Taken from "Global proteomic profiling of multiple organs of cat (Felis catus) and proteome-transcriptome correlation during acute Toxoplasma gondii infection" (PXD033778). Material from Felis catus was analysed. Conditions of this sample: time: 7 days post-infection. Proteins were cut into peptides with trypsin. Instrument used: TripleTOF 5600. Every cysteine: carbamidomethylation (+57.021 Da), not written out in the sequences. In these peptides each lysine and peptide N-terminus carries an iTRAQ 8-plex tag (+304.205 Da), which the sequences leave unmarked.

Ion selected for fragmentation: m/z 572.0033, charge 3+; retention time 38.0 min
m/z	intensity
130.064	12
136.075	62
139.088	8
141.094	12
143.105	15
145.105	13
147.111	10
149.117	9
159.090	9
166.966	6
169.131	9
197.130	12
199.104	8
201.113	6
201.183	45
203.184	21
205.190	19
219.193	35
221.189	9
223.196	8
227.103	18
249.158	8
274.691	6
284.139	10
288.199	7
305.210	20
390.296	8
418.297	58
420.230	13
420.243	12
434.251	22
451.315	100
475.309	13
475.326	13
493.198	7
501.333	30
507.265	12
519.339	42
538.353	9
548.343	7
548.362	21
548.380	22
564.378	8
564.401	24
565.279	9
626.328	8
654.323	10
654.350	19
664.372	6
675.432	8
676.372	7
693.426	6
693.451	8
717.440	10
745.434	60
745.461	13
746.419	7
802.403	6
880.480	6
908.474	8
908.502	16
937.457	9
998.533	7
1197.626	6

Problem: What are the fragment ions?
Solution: {"451.315": "y(1) +K", "564.401": "y(2) +L", "693.451": "y(3) +E", "418.297": "b(1) +L", "519.339": "b(2) +T", "745.434": "b(4) +PE", "908.502": "b(5) +Y", "675.432": "y(3)-H2O", "501.333": "b(2)-H2O", "390.296": "a(1)", "717.440": "a(4)", "136.075": "imm Y", "305.210": "cleaved tag"}

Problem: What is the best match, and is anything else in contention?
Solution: LTPEYLELK
ID confidence: very likely
Other possibilities: none in contention

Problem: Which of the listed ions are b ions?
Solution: b1, b2, b4 and b5.

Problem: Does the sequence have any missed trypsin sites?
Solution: No missed sites.

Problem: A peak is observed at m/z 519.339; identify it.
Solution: m/z 519.339: b(2), the first 2 residues (LT), charge 1+.